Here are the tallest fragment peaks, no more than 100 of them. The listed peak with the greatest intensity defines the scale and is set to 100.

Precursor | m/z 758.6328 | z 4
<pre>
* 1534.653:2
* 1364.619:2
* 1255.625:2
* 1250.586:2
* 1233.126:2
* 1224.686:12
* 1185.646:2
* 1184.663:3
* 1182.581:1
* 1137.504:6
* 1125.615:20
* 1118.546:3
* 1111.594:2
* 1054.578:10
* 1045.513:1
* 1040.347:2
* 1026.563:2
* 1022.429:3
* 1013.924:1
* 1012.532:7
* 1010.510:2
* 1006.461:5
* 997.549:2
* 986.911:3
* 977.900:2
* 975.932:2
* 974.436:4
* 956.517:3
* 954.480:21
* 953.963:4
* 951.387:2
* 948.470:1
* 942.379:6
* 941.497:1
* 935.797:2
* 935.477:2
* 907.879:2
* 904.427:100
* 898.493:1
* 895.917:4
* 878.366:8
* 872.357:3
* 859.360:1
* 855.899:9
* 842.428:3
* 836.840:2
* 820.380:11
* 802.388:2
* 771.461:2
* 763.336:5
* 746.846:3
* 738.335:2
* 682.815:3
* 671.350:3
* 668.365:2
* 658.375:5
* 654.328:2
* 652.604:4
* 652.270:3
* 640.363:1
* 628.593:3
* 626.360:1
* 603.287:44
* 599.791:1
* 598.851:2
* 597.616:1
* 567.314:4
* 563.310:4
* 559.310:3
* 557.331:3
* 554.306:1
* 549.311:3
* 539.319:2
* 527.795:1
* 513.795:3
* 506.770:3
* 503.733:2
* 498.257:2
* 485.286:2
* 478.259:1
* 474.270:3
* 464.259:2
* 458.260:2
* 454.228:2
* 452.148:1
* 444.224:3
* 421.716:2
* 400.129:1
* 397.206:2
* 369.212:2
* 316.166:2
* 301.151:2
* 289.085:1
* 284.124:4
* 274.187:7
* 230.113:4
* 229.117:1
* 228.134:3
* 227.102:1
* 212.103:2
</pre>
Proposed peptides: {"AVGPEITKTDLVPAFQNLMKDC[Carbamidomethyl]EAEVR": 0.99}
Calculated monoisotopic mass: 3030.5154 Da
Mass error: -4.4 ppm
Matched intensity: 72%
Bonds covered: 20 of 26
Organism: Homo sapiens
Neutral mass: 3030.502 Da
Order not fixed by the main ion series: A1-V2, P4-E5, T9-D10, C22-E23, A24-E25, V26-R27
Explained peaks: int(PE) at 227.102 | b3 at 228.134 | int(DL) at 229.117 | y2 at 274.187 | int(GPE) at 284.124 | int(PAF) at 316.166 | int(GPEI) at 397.206 | int(PAFQ) at 444.224 | b5 at 454.228 | int(KTDL) at 458.260 | y4 at 474.270 | b10-NH3++ at 498.257 | y8++ at 503.733 | b10++ at 506.770 | a6 at 539.319 | b11-H2O++ at 554.306 | b11++ at 563.310 | b6 at 567.314 | y15+++ at 603.287 | a7 at 640.363 | b7 at 668.365 | int(PAFQNL) at 671.350 | y11++ at 682.815 | y12-NH3++ at 738.335 | y12++ at 746.846 | y6 at 763.336 | y13++ at 820.380 | y14++ at 855.899 | y7 at 878.366 | y15-NH3++ at 895.917 | y15++ at 904.427 | y24+++ at 935.477 | y16++ at 953.963 | y25+++ at 954.480 | y8 at 1006.461 | y17++ at 1010.510 | b10 at 1012.532 | y19++ at 1118.546 | b11 at 1125.615 | y9 at 1137.504 | y20++ at 1182.581 | b12 at 1224.686 | y21++ at 1233.126 | y10 at 1250.586 | y11 at 1364.619

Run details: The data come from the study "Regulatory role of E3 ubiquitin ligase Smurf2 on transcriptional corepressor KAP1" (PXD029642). The biological material was derived from Homo sapiens. The study asks how the E3 ubiquitin ligase SMURF2 binds, ubiquitinates and regulates the transcriptional corepressor KAP1. FLAG-KAP1 was co-expressed in HEK293T cells with wild-type SMURF2, catalytically inactive SMURF2 (CG) or an empty MYC vector. FLAG-KAP1 complexes were immunoprecipitated and analysed by mass spectrometry to define the KAP1 interactome and its ubiquitination. Conditions of this sample: strain: HEK293T; material: cells; genotype: FLAG-KAP1 overexpression. Peptides were generated by digestion with trypsin. Instrument: Q Exactive; fragmentation: HCD.